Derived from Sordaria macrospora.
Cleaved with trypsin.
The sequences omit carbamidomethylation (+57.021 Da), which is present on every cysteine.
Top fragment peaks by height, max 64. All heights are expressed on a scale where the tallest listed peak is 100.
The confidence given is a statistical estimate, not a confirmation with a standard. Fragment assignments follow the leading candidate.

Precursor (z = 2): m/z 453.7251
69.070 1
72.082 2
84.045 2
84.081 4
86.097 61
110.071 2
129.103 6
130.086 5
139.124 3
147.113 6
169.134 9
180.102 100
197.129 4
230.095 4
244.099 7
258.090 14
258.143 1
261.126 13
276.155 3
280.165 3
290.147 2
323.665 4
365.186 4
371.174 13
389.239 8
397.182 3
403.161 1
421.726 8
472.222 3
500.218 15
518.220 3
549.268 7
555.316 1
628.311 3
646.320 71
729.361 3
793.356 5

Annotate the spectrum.
E-H2O immonium 84.045, K-NH3 immonium 84.081, L/I immonium 86.097, y1-H2O 129.103, y1-NH3 130.086, y1 147.113, b2-CH4SO 197.129, internal PC-CO 230.095, internal PC 258.090, y2-H2O 258.143, b2 261.126, y2 276.155, y5^2 323.665, y6-CH4SO^2 365.186, internal PCL 371.174, y3 389.239, y6^2 397.182, internal CLE 403.161, parent-CH4SO^2 421.726, internal PCLE 500.218, y4 549.268, y5-H2O 628.311, y5 646.320, y6-CH4SO 729.361, y6 793.356

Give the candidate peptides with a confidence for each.
  IM[+15.9949]PCLEK	firm, 99%

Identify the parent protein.
Protein phosphatase PP2A regulatory subunit A (SMACR_01919, A0A8S8ZHQ9), residues 583 to 589.

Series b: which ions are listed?
b2.

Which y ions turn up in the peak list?
y1, y2, y3, y4, y5 and y6.

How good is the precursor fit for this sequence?
The theoretical m/z is 453.7248, which gives an error of +0.6 ppm.